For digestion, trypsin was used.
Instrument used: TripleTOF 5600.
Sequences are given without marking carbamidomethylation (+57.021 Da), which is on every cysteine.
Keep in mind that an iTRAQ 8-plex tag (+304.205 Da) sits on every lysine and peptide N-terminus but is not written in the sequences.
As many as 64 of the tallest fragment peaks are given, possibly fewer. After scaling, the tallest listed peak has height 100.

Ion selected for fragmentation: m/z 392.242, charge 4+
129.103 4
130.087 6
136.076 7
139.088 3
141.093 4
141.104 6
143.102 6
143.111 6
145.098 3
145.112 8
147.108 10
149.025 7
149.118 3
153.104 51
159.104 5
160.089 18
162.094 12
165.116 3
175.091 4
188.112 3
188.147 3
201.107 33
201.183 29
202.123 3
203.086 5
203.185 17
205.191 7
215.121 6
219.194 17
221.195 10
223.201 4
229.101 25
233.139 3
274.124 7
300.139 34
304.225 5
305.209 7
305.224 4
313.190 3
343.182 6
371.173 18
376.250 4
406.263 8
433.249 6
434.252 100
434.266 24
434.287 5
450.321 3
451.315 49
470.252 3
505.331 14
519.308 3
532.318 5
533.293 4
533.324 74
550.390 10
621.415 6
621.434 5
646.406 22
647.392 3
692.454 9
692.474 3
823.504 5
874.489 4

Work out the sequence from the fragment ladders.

The precursor at m/z 392.242, charge 4+, has a neutral mass of 1564.939 Da.

Start at 19.018 (water plus a proton) and follow the y series from the C-terminus:
y1 451.315: +432.297 = K(+304.21)
y2 550.390: +99.075 = V
y3 621.415: +71.025 = A
y4 692.454: +71.039 = A
y5 823.504: +131.050 = M
Last y ion to MH+: 742.44 = an unassigned stretch

b ladder, read from the N-terminal end, beginning with a proton (1.007):
b1 434.252: +433.245 = E with the terminal +304.21
b2 533.324: +99.072 = V
b3 646.406: +113.082 = L/I
b5 874.489: +228.083 = possibly M + P, or N + N (order not shown)

Given the precursor mass, the b ion at 646.406 and the y ion at 823.504 break bonds that are 97.04 apart: P

Match: EVIPMAAVK, calculated mass 1564.947 Da. The steps do not tell L from I, so the letters chosen there are not shown by the ladders.

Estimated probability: 99%
Fragment matches: 451.315 -> y1+, 550.390 -> y2+, 621.415 -> y3+, 692.454 -> y4+, 823.504 -> y5+, 434.252 -> b1+, 533.324 -> b2+, 646.406 -> b3+, 874.489 -> b5+, 434.287 -> y1-NH3+, 406.263 -> a1+, 505.331 -> a2+, 371.173 -> int. PMAA, 305.209 -> whole tag